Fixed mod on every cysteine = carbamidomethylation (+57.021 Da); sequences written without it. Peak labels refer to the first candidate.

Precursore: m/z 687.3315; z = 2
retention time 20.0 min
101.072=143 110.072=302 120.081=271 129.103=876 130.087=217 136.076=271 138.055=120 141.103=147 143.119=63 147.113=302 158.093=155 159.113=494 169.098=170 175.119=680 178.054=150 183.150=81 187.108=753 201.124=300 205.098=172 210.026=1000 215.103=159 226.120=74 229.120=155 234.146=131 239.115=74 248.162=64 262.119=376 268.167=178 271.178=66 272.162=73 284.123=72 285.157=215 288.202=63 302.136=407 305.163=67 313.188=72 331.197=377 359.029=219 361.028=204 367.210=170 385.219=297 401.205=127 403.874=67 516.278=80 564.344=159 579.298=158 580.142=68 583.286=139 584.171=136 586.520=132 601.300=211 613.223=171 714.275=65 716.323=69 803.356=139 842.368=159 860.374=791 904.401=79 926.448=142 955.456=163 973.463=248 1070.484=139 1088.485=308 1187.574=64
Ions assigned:
147.113  y1
248.162  y2
385.219  y3
601.300  y5
716.323  y6
803.356  y7
860.374  y8
973.463  y9
1088.485  y10
1187.574  y11
187.108  b2
401.205  b4
129.103  y1-18
130.087  y1-17
367.210  y3-18
583.286  y5-18
842.368  y8-18
955.456  y9-18
1070.484  y10-18
169.098  b2-18
268.167  b3-18
159.113  a2
284.123  SVD-18 internal
302.136  SVD internal
110.072  imm(H)
Assignment: VSVDLGSDSEHTK (firm)
Modifications: none
Formula: C56H92N16O24
Mass error: +1.0 ppm
Share of listed intensity explained: 49%
Bonds covered: 10 of 12
Order not shown by the fragments: V1-S2, S9-E10

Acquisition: The origin of the sample is Homo sapiens. Experimental condition: material: ejaculated spermatozoa. Digestion protease: trypsin. The experiment used HCD for fragmentation.